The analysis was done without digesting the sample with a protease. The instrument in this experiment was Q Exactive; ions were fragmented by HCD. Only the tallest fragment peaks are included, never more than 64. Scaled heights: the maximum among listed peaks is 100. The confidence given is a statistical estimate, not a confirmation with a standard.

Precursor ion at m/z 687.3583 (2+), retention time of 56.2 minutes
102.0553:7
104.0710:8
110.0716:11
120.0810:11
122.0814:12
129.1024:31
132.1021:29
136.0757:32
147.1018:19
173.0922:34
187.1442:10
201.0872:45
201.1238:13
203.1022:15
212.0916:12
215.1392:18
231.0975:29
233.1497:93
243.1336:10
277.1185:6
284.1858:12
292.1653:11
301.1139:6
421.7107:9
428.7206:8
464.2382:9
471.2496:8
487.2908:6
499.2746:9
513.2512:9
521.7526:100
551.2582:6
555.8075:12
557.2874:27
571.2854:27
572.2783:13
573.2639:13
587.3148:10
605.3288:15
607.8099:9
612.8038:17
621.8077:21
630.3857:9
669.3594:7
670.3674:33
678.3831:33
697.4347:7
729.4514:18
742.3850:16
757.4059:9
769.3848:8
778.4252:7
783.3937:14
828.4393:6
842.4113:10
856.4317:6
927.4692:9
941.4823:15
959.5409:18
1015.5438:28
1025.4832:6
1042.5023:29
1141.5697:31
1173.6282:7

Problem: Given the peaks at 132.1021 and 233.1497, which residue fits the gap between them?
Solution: The residue mass of threonine (T) is 101.0477, which matches the gap of 101.0476.

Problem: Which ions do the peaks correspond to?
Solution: 132.1021 -> y1 | 233.1497 -> y2 | 769.3848 -> y7 | 1173.6282 -> y10 | 587.3148 -> y10++ | 201.0872 -> b2 | 605.3288 -> b5 | 742.3850 -> b6 | 856.4317 -> b7 | 428.7206 -> b7++ | 927.4692 -> b8 | 464.2382 -> b8++ | 1042.5023 -> b9 | 521.7526 -> b9++ | 1141.5697 -> b10 | 571.2854 -> b10++ | 621.8077 -> b11++ | 215.1392 -> y2-H2O | 612.8038 -> b11-H2O++ | 173.0922 -> a2 | 828.4393 -> a7 | 201.1238 -> int VT | 292.1653 -> int YK | 301.1139 -> int NAD | 102.0553 -> E immonium | 110.0716 -> H immonium | 136.0757 -> Y immonium

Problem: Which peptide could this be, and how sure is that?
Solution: AEYKIHNADVTL
Posterior probability: 0.99

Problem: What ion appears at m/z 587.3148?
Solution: Identity of m/z 587.3148: y10++ - the last 10 residues (YKIHNADVTL), charge 2+.

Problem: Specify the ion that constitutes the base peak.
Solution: The peak at m/z 521.7526 comes from b9++, that is, the first 9 residues (AEYKIHNAD), charge 2+.